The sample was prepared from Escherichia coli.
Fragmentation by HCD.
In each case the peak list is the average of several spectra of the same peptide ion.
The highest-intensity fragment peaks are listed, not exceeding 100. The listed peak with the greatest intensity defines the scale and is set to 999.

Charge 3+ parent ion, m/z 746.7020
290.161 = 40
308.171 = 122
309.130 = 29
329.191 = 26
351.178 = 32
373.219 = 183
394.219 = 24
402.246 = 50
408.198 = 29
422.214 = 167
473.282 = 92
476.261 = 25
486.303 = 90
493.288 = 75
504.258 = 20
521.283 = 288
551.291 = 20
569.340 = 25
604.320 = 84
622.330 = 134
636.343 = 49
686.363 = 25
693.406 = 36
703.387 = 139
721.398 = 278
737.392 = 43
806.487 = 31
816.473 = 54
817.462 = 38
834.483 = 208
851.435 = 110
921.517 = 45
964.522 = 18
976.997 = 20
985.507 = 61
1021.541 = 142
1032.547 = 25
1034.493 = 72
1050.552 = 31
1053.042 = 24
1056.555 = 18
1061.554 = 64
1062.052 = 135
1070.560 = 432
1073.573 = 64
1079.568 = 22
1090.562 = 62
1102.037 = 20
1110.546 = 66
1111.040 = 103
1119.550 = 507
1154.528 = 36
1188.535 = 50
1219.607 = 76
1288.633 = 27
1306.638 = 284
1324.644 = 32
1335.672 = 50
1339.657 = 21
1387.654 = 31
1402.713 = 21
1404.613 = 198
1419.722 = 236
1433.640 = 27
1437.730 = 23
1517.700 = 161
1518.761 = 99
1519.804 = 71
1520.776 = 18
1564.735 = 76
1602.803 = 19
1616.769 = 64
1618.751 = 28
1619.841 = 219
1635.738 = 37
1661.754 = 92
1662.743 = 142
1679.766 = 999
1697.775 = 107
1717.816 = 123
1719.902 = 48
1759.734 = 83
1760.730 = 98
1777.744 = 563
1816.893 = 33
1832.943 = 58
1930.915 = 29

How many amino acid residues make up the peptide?
It has 20 residues.

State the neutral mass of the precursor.
Take the m/z, subtract 1.00728, multiply what remains by 3, and you get 2237.084 Da.

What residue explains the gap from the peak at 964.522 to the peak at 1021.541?
They sit 57.019 apart, and that matches glycine (G) (residue mass 57.021).

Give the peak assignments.
- 402.25: y3 +QVR
- 473.28: y4 +A
- 636.34: y5 +Y
- 737.39: y6 +T
- 851.44: y7 +N
- 964.52: y8 +I
- 1021.54: y9 +G
- 1188.54: y10 +S[Phospho]
- 1404.61: y12 +SE
- 1517.70: y13 +I
- 1616.77: y14 +V
- 1717.82: y15 +T
- 1816.89: y16 +V
- 1930.92: y17 +N
- 1034.49: y18²⁺ +H
- 308.17: b3 +LGH
- 422.21: b4 +N
- 521.28: b5 +V
- 622.33: b6 +T
- 721.40: b7 +V
- 834.48: b8 +I
- 921.52: b9 +S
- 1050.55: b10 +E
- 1387.65: b13 +S[Phospho]GI
- 1090.56: y10-H3PO4
- 1219.61: y11-H3PO4
- 1306.64: y12-H3PO4
- 1419.72: y13-H3PO4
- 1619.84: y15-H3PO4
- 1832.94: y17-H3PO4
- 985.51: y18-H3PO4²⁺
- 290.16: b3-H2O
- 504.26: b5-NH3
- 604.32: b6-H2O
- 703.39: b7-H2O
- 816.47: b8-H2O
- 817.46: b8-NH3
- 1032.55: b10-H2O
- 394.22: a4
- 493.29: a5
- 693.41: a7
- 806.49: a8
- 1119.55: prec²⁺
- 309.13: internal-GHN
- 351.18: internal-HNV
- 408.20: internal-GHNV

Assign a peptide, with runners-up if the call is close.
LGHNVTVISES[Phospho]GINTYAQVR
ID confidence: confident, 99%
Other candidates: none in contention